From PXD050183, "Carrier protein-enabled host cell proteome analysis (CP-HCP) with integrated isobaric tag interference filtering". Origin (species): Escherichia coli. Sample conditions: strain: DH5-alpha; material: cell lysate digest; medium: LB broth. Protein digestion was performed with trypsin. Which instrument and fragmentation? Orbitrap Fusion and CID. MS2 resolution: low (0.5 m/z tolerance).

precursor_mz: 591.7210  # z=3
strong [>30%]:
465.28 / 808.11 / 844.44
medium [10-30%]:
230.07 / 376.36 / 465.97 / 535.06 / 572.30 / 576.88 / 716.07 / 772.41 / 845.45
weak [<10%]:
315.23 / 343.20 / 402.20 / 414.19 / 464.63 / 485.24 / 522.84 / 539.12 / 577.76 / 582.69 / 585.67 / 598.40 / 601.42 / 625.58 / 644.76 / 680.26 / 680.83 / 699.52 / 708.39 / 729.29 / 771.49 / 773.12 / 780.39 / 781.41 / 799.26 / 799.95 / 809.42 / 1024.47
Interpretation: [+229.1629]-IAALMDK[+229.1629]PVK[+229.1629]
Reliability: 0.99
Close rivals: none in contention
PTMs: a TMT 6/10/11-plex tag on the N-terminus, a TMT 6/10/11-plex tag on K7 and a TMT 6/10/11-plex tag on K10 | Chemical formula: C73[13C]12H148N15[15N]3O19S | Species: Escherichia coli
Annotation: 376.36 -> y1; 572.30 -> y3; 465.28 -> y4^2; 522.84 -> y5^2; 644.76 -> y7^2; 680.83 -> y8^2; 716.07 -> y9^2; 343.20 -> b1; 414.19 -> b2; 485.24 -> b3; 598.40 -> b4; 729.29 -> b5; 844.44 -> b6; 601.42 -> b7^2; 699.52 -> b9^2; 315.23 -> a1; 585.67 -> parent-H2O^3; 845.45 -> b6 M+1